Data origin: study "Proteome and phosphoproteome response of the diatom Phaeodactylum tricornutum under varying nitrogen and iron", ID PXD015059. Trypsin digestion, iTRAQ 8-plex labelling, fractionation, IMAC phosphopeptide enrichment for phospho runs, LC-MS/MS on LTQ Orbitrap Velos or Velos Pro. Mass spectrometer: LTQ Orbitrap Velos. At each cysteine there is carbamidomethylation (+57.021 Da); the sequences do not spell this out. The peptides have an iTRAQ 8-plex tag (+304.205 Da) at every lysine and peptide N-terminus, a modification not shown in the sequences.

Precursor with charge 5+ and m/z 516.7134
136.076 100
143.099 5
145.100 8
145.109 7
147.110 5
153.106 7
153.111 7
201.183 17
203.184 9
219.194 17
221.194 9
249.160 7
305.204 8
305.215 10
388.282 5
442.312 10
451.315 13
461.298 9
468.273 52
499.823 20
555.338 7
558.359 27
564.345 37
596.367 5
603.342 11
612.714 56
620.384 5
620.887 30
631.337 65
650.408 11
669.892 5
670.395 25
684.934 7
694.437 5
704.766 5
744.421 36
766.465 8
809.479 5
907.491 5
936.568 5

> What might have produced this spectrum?
YYIYKIEDKK
Conf.: near certain
Lower-ranked matches: -

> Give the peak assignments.
y1: 451.32
y2^2+: 442.31
y3^2+: 499.82
y4^2+: 564.35
y5^2+: 620.89
y6^3+: 558.36
y7^3+: 612.71
y8^3+: 650.41
y9^3+: 704.77
b1: 468.27
b2: 631.34
b3: 744.42
b4: 907.49
b5^2+: 670.40
y4-H2O^2+: 555.34
a2: 603.34
int. YK: 596.37
Imm-Y: 136.08
cleaved tag: 305.22